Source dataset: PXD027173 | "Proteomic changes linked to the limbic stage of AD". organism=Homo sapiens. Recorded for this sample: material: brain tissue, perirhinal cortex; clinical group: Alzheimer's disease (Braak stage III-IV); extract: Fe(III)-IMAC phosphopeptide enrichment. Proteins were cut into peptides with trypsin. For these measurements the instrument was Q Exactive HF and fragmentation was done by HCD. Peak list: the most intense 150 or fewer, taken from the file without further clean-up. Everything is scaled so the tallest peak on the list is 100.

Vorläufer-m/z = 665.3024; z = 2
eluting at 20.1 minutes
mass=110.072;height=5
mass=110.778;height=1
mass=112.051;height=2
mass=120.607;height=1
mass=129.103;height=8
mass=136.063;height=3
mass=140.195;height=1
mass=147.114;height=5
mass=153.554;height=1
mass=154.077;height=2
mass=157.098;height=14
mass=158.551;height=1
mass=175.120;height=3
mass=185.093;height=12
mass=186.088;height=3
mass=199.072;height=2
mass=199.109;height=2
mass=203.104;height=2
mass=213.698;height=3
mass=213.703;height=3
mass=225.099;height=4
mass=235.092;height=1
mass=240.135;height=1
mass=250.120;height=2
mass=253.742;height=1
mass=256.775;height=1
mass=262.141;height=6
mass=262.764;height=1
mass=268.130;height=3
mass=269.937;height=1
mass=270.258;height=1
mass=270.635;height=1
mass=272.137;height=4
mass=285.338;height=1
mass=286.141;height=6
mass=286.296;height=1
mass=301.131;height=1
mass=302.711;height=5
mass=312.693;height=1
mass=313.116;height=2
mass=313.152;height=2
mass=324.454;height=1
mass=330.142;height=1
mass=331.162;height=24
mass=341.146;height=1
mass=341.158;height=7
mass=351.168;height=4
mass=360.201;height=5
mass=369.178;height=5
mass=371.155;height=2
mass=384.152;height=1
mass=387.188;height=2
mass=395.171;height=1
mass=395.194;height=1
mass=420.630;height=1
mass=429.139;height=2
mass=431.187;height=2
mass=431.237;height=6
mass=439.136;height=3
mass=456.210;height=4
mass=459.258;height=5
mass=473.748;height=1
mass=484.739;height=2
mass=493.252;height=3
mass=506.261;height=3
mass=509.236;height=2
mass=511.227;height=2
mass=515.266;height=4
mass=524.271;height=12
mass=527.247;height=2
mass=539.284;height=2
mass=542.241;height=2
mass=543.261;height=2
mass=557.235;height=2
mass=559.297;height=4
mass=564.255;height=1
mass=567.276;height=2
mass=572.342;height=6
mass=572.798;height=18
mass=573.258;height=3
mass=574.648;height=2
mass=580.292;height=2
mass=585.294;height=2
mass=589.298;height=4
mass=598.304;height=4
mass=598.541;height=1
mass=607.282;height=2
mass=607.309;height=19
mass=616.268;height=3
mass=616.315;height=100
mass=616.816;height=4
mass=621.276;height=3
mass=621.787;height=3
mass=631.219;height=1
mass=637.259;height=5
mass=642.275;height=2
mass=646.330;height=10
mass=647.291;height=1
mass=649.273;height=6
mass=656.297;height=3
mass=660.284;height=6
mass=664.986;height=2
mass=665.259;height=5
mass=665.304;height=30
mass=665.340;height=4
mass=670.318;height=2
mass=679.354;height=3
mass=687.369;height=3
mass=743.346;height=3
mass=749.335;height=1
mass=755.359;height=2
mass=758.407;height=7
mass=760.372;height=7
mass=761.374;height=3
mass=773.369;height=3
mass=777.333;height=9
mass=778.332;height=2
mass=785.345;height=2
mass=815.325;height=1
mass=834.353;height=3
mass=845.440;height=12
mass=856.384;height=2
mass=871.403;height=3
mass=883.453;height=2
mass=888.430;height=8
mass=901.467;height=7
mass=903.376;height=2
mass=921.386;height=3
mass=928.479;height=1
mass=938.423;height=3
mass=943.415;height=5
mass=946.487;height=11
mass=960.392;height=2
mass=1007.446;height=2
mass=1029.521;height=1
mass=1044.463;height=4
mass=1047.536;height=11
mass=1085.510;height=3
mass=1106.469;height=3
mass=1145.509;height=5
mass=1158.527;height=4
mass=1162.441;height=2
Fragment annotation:
y1 +K 147.114
y2 +D 262.141
y3 +S[+79.9663] 429.139
y4 +K 557.235
y5 +L 670.318
y6 +D 785.345
y7 +A 856.384
y8 +S 943.415
y9 +T 1044.463
y10 +T 1145.509
y10 2+ 573.258
y11 2+ +P 621.787
b2 +SP 185.093
b3 +T 286.141
b4 +T 387.188
b7 +SAD 660.284
b8 +L 773.369
b9 +K 901.467
y1-H2O 129.103
y3-H3PO4 331.162
y4-H3PO4 459.258
y5-H3PO4 572.342
y6-H3PO4 687.369
y7-H3PO4 758.407
y8-H3PO4 845.440
y9-H3PO4 946.487
y9-H3PO4 2+ 473.748
y10-H3PO4 1047.536
y10-H3PO4 2+ 524.271
y10-H2O 2+ 564.255
y11-H3PO4 2+ 572.798
b3-H2O 268.130
b4-H2O 369.178
b5-H2O 456.210
b6-H2O 527.247
b7-H2O 642.275
b8-H2O 755.359
b9-H2O 883.453
b11-H3PO4 1085.510
b11-H3PO4 2+ 543.261
a2 157.098
precursor-H3PO4 2+ 616.315
precursor-H2O 2+ 656.297
precursor 2+ 665.304
int PT 199.109
int TT 203.104
precursor-H3PO4 2+ isotope 616.816
Putative peptide: SPTTSADLKS[+79.9663]DK
Estimated confidence: 0.99
Other contenders: none
Chemical formula: C51H89N14O25P
Calculated mass: 1328.5861 Da
Mass error: +3.1 ppm
Matched intensity: 58%
Bond coverage: 11 of 11
Source protein: Breast carcinoma-amplified sequence 1 (BCAS1, O75363)
Position in protein: 314-325
Taxon: Homo sapiens
Neutral mass: 1328.590 Da